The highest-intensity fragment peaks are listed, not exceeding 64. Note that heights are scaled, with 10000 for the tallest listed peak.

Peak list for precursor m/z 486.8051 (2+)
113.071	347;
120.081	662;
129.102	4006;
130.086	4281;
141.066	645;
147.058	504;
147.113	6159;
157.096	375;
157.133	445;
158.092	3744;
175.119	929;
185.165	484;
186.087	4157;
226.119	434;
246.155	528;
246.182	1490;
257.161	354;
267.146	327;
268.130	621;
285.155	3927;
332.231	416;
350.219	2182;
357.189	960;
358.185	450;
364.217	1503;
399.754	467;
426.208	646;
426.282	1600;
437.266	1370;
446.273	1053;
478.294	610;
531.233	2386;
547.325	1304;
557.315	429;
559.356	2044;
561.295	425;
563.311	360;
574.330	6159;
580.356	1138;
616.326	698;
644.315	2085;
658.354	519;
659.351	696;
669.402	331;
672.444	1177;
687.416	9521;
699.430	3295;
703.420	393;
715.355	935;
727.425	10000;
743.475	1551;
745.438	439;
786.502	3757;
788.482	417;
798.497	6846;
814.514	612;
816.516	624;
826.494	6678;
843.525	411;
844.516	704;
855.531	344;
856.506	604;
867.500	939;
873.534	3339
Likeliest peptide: VGLRPGFVK, probability 0.99
Mods: none
Error: +4.1 ppm
Bond coverage: 7 of 8
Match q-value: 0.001
Source protein: AsmA-like C-terminal domain-containing protein (Amuc_1639, B2UM15)
Protein positions: 162-170
Order not fixed by the main ion series: P5-G6
Explained peaks: imm. F at 120.08 | a2 at 129.10 | y1-NH3 at 130.09 | y1 at 147.11 | b2 at 157.10 | y2 at 246.18 | b7^2 at 364.22 | b4 at 426.28 | y8^2 at 437.27 | p-NH3^2 at 478.29 | y5 at 547.33 | b6 at 580.36 | a7 at 699.43 | y6 at 703.42 | b7 at 727.43 | a8 at 798.50 | y7 at 816.52 | b8 at 826.49 | y8-NH3 at 856.51 | y8 at 873.53

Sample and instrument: The specimen is from Akkermansia muciniphila ATCC BAA-835. Sample details: strain: MucT (ATCC BAA-835); material: cells; medium: basal medium; treatment: vehicle control; time: 12 h. Protease for the digest: trypsin. The spectra come from Orbitrap Exploris 480, and fragmentation was by HCD.